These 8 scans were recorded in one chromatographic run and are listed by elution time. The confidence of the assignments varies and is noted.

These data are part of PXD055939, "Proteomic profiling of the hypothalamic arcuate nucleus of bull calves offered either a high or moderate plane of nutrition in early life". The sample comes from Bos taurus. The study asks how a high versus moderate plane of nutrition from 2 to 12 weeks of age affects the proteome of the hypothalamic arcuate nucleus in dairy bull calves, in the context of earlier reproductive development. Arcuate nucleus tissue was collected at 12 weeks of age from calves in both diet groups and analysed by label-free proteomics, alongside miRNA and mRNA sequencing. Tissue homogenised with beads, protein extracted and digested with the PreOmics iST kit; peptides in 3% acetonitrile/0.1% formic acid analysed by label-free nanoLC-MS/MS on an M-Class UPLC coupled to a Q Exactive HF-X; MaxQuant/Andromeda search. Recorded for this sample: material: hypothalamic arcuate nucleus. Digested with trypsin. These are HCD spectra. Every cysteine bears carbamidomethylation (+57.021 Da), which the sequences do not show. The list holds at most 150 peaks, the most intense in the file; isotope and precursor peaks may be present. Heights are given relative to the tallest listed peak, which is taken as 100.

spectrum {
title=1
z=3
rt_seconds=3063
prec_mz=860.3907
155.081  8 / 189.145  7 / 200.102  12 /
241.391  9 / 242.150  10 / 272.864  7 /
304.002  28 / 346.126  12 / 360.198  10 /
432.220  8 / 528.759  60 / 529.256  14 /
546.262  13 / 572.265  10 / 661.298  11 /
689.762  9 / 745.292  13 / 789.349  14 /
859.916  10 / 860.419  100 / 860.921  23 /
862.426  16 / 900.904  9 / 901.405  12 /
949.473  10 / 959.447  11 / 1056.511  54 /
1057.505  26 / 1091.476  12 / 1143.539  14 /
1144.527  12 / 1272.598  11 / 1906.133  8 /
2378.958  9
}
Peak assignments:
  360.198 y3 +GQR
  546.262 y5 +GE
  661.298 y6 +N(deam)
  789.349 y7 +Q
  959.447 y9 +GL
  1056.511 y10 +P
  528.759 y10^2
  1143.539 y11 +S
  572.265 y11^2
  1272.598 y12 +E
  900.904 y18^2
  242.150 b2 +LQ
  155.081 int PG
  529.256 y10^2 iso1
  901.405 y18^2 iso1
  1057.505 y10 iso1
Peptide candidates:
1) LQSTDFSPSGSEAESPGLQN(deam)GEGQR - 0.90

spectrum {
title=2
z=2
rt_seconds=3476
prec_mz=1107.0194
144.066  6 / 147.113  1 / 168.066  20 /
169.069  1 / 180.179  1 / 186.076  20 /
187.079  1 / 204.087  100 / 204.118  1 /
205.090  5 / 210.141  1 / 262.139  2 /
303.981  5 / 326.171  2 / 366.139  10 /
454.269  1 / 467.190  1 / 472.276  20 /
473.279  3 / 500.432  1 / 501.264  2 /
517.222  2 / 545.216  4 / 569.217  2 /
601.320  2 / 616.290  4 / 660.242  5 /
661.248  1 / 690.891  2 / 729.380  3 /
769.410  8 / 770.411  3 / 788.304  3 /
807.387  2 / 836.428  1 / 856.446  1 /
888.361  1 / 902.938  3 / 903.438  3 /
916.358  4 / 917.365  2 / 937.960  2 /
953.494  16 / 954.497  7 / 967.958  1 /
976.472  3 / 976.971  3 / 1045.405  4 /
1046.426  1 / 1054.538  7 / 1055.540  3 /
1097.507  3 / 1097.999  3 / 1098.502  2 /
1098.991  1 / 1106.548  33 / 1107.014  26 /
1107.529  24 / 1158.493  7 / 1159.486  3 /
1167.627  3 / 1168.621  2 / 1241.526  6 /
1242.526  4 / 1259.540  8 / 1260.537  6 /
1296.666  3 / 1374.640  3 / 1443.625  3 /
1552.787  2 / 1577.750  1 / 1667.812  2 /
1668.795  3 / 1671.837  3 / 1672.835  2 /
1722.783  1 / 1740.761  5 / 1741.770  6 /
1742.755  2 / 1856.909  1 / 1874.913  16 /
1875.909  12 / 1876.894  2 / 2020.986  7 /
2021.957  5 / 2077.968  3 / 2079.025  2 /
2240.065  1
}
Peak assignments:
  147.113 y1 +K
  262.139 y2 +D
  472.276 y4 +PL
  601.320 y5 +E
  769.410 y7 +PA
  856.446 y8 +S
  953.494 y9 +P
  1054.538 y10 +T
  1167.627 y11 +L
  1296.666 y12 +E
  1552.787 y14 +QQ
  1667.812 y15 +D
  902.938 y16^2 +H
  976.472 y17^2 +F
  545.216 b4
  660.242 b5 +D
  788.304 b6 +Q
  916.358 b7 +Q
  1045.405 b8 +E
  1158.493 b9 +L
  1259.540 b10 +T
  1443.625 b12 +PS
  1740.761 b15 +PAE
  454.269 y4-H2O
  967.958 y17-NH3^2
  1241.526 b10-H2O
  517.222 a4
  888.361 a7
  1097.507 parent-H2O^2
  326.171 int PLD
  473.279 y4 iso1
  661.248 b5 iso1
  770.411 y7 iso1
  903.438 y16^2 iso1
  917.365 b7 iso1
  954.497 y9 iso1
  976.971 y17^2 iso1
  1055.540 y10 iso1
  1097.999 parent-H2O^2 iso1
  1098.502 parent-H2O^2 iso2
  1168.621 y11 iso1
  1242.526 b10-H2O iso1
  1260.537 b10 iso1
  1741.770 b15 iso1
Peptide candidates:
1) MEFHDQQELTPSPAEPLDK with an M+1 precursor - 0.99

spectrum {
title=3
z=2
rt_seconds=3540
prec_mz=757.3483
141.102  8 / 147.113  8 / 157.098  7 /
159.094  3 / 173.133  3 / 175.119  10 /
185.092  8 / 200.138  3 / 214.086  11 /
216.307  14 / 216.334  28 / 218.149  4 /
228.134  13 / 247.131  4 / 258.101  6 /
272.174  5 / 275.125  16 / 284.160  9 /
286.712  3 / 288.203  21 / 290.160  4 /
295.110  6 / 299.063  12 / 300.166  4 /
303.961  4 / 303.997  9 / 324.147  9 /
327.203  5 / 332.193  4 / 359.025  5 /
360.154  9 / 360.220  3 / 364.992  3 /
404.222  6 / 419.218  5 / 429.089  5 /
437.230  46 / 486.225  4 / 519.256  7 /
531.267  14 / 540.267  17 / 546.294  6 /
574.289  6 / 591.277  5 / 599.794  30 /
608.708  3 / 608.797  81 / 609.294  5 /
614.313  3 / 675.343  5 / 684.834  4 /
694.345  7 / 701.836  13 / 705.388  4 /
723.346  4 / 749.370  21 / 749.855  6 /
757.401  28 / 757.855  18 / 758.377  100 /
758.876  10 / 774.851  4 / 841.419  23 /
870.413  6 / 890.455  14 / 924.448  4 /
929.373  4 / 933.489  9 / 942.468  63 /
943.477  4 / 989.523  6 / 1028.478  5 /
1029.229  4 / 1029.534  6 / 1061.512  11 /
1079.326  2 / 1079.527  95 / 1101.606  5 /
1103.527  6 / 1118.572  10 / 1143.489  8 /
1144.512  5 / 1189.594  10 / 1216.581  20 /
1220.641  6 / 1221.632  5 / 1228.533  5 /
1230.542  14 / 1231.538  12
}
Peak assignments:
  175.119 y1 +R
  404.222 y4 +GTA
  519.256 y5 +D
  723.346 y7 +GF
  870.413 y8 +F
  1028.478 y10 +GT
  1143.489 y11 +N(deam)
  1230.542 y12 +S
  185.092 b2 +SP
  284.160 b3 +V
  486.225 b5 +SN(deam)
  157.098 a2
  1231.538 y12 iso1
Peptide candidates:
1) SPVSN(deam)GTFGFDGTAR - 0.85

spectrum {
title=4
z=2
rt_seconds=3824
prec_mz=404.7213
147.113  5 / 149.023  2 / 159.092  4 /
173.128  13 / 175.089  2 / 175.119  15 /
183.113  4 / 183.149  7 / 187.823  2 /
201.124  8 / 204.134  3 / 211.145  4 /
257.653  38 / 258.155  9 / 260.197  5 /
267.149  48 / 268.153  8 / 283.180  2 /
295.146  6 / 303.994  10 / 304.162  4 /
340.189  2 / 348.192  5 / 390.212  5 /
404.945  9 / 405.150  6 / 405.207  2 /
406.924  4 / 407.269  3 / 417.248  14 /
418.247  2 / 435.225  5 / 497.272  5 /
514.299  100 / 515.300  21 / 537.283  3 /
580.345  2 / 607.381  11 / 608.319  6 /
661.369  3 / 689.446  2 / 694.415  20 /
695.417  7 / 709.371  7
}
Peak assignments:
  147.113 y1 +K
  204.134 y2 +G
  390.212 y3 +W
  537.283 y4 +F
  608.319 y5 +A
  709.371 y6 +T
  201.124 b2 +VT
  183.113 b2-H2O
  173.128 a2
  159.092 Imm-W
Peptide candidates:
1) VTAFWGK - 0.95

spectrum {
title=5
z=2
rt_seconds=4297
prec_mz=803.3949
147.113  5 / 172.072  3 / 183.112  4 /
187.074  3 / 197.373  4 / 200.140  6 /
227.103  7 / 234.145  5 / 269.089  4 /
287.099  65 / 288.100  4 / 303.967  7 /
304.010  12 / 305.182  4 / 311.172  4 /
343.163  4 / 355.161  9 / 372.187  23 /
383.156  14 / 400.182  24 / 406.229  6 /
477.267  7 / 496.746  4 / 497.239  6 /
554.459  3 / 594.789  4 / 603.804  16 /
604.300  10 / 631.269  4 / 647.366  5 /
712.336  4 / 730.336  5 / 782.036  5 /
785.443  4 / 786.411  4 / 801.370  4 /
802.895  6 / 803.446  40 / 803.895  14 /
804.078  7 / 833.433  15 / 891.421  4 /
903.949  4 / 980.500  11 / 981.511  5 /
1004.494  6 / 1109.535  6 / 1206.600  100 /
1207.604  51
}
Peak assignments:
  147.113 y1 +K
  234.145 y2 +S
  305.182 y3 +A
  406.229 y4 +T
  477.267 y5 +A
  647.366 y7 +AV
  833.433 y9 +GE
  980.500 y10 +F
  1109.535 y11 +E
  1206.600 y12 +P
  603.804 y12^2
  172.072 b2 +NG
  287.099 b3 +N(deam)
  400.182 b4 +L
  497.239 b5 +P
  269.089 b3-H2O
  383.156 b4-NH3
  372.187 a4
  227.103 int PE
  631.269 int PEFGEA
  288.100 b3 iso1
  604.300 y12^2 iso1
  981.511 y10 iso1
  1207.604 y12 iso1
Peptide candidates:
1) NGN(deam)LPEFGEAVATASK - 0.60
2) N(deam)GNLPEFGEAVATASK - 0.40
The doubt is over which residue is modified.

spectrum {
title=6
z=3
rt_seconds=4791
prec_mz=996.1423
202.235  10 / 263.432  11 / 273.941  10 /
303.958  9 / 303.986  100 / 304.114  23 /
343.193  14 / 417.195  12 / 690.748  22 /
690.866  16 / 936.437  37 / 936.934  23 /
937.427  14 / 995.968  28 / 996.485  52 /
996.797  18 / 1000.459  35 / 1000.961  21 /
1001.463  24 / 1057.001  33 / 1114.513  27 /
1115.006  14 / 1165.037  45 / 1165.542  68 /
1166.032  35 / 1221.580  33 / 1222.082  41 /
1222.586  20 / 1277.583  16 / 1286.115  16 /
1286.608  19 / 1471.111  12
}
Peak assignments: -
Peptide candidates: not identified

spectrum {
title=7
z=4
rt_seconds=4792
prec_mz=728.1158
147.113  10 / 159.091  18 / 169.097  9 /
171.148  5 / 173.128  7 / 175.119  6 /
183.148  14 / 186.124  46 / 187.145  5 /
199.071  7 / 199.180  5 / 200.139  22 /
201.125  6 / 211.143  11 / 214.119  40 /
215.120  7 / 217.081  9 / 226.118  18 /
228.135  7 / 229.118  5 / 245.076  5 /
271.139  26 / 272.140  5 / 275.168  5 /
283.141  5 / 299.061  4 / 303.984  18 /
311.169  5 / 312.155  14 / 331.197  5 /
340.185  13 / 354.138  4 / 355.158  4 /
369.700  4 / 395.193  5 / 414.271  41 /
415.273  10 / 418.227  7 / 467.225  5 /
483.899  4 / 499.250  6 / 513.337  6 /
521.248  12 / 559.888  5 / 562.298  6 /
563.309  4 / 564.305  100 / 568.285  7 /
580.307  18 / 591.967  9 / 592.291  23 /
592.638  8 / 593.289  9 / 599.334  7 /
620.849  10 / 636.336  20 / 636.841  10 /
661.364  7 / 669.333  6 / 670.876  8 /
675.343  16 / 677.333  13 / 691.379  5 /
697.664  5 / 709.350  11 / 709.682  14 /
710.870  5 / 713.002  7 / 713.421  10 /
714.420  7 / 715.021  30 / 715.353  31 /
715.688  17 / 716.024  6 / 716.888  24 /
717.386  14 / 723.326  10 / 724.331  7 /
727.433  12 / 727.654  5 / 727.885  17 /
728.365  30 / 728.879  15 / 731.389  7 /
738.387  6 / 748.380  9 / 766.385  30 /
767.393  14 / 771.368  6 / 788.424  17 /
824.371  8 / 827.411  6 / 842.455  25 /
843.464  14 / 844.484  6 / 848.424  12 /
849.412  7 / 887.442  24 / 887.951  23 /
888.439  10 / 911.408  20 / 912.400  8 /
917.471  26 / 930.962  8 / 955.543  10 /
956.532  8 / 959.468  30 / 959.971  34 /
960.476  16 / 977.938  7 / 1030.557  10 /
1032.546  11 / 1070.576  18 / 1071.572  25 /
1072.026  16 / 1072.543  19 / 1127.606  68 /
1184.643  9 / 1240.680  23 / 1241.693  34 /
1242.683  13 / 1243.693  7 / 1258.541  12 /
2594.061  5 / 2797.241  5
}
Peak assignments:
  147.113 y1 +K
  331.197 y3 +PS
  418.227 y4 +S
  716.888 y13^2
  887.442 y16^2 +PED
  591.967 y16^3
  930.962 y17^2 +S
  959.468 y18^2 +G
  1072.026 y20^2 +PQ
  715.021 y20^3
  467.225 b4
  580.307 b5 +L
  766.385 b6 +W
  568.285 b10^2
  562.298 b5-H2O
  748.380 b6-H2O
  159.091 Imm-W
  715.353 y20^3 iso1
  715.688 y20^3 iso2
  716.024 y20^3 iso3
  717.386 y13^2 iso1
  767.393 b6 iso1
  887.951 y16^2 iso1
  959.971 y18^2 iso1
  960.476 y18^2 iso2
Peptide candidates:
1) LHTDLWPQGSPEDIRSLSLSEESPSK with an M+1 precursor - 0.90

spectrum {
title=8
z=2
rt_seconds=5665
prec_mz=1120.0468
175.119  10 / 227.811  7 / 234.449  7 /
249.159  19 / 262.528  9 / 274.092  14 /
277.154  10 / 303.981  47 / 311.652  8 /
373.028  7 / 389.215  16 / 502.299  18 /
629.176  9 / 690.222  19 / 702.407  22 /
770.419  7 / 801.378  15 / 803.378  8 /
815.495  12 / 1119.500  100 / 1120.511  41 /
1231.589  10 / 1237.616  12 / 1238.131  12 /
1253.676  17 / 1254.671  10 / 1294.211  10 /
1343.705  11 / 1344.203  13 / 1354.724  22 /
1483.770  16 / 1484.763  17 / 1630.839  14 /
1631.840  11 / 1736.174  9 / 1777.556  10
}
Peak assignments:
  389.215 y3 +NQK
  502.299 y4 +L
  702.407 y6 +SI
  815.495 y7 +L
  1253.676 y11
  1354.724 y12 +T
  1483.770 y13 +E
  1630.839 y14 +F
  277.154 b2 +LY
  249.159 a2
  1254.671 y11 iso1
  1484.763 y13 iso1
  1631.840 y14 iso1
Peptide candidates:
1) LYESDFETSSTYLSILNQK with an M+1 precursor - 0.99